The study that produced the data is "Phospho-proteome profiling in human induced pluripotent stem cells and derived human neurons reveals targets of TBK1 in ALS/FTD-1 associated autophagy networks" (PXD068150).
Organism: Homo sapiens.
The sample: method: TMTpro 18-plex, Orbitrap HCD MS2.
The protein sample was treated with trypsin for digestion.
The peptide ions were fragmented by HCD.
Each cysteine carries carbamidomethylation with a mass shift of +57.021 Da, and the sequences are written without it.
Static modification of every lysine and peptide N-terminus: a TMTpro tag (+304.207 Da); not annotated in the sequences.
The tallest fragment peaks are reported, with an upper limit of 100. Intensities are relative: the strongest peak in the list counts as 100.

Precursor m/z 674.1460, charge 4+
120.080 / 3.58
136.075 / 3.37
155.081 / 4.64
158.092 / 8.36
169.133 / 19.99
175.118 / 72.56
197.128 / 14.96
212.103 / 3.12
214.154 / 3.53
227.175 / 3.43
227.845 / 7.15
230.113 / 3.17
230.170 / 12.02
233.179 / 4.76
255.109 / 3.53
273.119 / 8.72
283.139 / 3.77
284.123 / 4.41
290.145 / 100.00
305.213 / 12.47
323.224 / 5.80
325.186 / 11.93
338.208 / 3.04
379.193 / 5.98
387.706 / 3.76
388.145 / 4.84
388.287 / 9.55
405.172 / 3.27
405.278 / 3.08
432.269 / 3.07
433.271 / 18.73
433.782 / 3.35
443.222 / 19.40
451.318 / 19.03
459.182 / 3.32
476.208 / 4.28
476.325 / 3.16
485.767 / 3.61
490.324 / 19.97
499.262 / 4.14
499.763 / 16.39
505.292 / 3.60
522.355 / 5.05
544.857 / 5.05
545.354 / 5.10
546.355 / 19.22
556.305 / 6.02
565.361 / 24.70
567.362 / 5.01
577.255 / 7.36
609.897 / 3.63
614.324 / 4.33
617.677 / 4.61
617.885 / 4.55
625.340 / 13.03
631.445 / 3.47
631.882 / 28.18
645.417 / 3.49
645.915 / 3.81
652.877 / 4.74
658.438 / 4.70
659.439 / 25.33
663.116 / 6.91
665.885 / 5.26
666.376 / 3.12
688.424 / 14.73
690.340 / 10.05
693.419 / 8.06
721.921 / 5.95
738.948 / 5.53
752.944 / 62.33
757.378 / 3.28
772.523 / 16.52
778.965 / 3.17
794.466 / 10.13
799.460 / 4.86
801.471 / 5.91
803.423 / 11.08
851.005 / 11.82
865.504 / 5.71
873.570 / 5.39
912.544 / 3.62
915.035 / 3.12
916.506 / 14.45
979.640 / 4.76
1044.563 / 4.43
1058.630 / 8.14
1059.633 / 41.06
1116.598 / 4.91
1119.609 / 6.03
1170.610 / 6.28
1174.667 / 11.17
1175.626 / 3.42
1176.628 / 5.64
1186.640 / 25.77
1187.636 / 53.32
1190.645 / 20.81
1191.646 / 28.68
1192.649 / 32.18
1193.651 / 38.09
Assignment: EKLPGELEPVQATQNK
Conf.: 0.99
Modifications: only the fixed ones; Calculated mass: 2692.5581 Da; Bond coverage: 13 of 15; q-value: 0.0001; Protein match: Eukaryotic translation initiation factor 3 subunit G (EIF3G, O75821); Protein positions: 194-209; Protein's organism: Homo sapiens; Stretches of unproven order: E1-K2, P4-G5
Assigned peaks: {"y1 +K": 451.318, "y2 +N": 565.361, "y3 +Q": 693.419, "y4 +T": 794.466, "y5 +A": 865.504, "b2^2+ +EK": 433.782, "b3 +L": 979.640, "b3^2+": 490.324, "b5^2+ +PG": 567.362, "b6^2+ +E": 631.882, "b7^2+ +L": 688.424, "b8^2+ +E": 752.944, "b9^2+ +P": 801.471, "b10^2+ +V": 851.005, "b11^2+ +Q": 915.035, "tag ion": 305.213}
Apparently also in the isolation window: QLLLTADDR/2 at m/z 674.89, with y1 175.118, y2 290.145, y3 405.172, y4 476.208, b2 546.355, y5 577.255, b3 659.439, y6 690.340, b4 772.523, y7 803.423, b5 873.570, y8 916.506, b7 1059.633, b8 1174.667